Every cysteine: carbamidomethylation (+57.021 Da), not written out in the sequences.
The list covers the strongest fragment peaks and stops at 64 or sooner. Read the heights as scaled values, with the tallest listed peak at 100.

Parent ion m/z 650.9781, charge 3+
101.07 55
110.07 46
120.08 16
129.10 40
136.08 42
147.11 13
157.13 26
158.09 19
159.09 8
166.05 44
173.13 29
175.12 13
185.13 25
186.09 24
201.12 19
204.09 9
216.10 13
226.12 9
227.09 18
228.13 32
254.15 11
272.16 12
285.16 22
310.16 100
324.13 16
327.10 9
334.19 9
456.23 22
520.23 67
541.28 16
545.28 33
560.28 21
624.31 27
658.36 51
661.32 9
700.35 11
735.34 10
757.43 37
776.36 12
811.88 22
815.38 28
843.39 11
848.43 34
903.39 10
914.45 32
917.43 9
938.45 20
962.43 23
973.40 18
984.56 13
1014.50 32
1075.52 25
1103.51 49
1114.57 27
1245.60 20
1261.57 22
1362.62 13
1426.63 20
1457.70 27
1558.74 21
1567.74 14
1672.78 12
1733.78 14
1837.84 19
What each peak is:
166.05	y(1) +M(+15.99)
843.39	y(5)
1103.51	y(7) +PY
1426.63	y(10) +HAD
811.88	y(12)++ +PV
1837.84	y(14) +SQ
201.12	b(2) +LS
848.43	b(8)
1245.60	b(11) +PYH
456.23	y(2)-CH4SO
1362.62	y(10)-CH4SO
1558.74	y(12)-CH4SO
1733.78	y(13)-NH3
173.13	a(2)
324.13	int HAD
334.19	int PVH
541.28	int SVK(+226.08)
938.45	int PYHSVK(+226.08)
101.07	Imm-Q
110.07	Imm-H
136.08	Imm-Y
Top hit: LSQPVHADPYHSVK(+226.08)M(+15.99), probability 90%
Mods: biotinylation on K14 and oxidation on M15; Error: -0.2 ppm; Intensity explained: 35%; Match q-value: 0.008; Precursor neutral mass: 1949.912 Da

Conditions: Origin (species): Trypanosoma brucei. Digestion was done with trypsin. Acquired on Q Exactive. Multiply charged fragments may be listed at their singly charged m/z, since the data were charge-deconvoluted.